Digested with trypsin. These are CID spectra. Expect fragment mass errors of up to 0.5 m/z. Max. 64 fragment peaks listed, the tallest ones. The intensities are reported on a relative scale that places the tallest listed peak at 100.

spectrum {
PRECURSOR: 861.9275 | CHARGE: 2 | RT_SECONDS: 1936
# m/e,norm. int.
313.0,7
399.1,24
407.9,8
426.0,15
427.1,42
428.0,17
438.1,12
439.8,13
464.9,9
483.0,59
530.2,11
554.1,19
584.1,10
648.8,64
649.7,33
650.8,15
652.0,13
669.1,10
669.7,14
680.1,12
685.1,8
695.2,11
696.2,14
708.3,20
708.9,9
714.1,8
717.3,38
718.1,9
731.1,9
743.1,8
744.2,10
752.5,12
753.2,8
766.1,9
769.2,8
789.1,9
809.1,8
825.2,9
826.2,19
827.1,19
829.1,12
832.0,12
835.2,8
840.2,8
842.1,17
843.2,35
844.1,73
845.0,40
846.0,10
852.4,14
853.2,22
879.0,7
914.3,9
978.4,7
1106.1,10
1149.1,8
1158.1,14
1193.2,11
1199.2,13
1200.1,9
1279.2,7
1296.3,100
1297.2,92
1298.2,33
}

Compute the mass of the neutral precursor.
Using (m/z − 1.00728) × 2, the mass is 1721.840 Da.

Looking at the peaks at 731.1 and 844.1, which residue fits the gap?
Peak-to-peak difference 113.0; matches leucine or isoleucine (L/I), residue mass 113.1.

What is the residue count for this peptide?
Residues: 16.

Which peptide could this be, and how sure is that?
AFAHPPEELNSPASQK
Estimated probability: 0.99

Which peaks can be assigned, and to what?
b4 = 427.1, b4+i = 428.0, y5 = 530.2, y12^2 = 648.8, y7-NH3 = 714.1, y13^2 = 717.3, y7 = 731.1, y14^2 = 752.5, y15^2 or y8-H2O = 826.2, y8 = 844.1, y8+i = 845.0, b8 = 879.0, b10 = 1106.1, b11 = 1193.2, y11 = 1199.2, y11+i = 1200.1, y12-NH3 = 1279.2, y12 = 1296.3, y12+i = 1297.2